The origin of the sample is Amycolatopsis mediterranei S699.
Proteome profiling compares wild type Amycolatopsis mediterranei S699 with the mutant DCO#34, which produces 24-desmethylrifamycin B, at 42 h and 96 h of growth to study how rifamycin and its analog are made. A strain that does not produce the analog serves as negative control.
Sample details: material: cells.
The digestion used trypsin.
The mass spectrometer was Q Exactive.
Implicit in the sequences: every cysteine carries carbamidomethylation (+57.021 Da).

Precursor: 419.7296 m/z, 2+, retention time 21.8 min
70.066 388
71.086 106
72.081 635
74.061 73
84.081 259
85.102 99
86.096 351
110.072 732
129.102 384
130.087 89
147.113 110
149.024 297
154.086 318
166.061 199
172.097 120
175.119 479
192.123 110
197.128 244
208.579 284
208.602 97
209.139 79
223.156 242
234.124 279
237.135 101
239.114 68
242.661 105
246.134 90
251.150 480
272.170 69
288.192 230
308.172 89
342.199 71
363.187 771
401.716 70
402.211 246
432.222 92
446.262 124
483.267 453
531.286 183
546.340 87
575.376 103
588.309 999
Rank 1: LHGVAADR (confidence 95%)
Calculated monoisotopic mass: 837.4457 Da
Cleavages seen: 5 of 7
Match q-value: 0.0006
Precursor neutral mass: 837.445 Da
Order not shown by the fragments: A5-D7
Ions assigned:
  588.309 y6
  363.187 y7++
  110.072 immonium H
  72.081 immonium V
  251.150 b2
  175.119 y1
  86.096 immonium L/I
  223.156 a2
  531.286 y5
  432.222 y4
  308.172 b3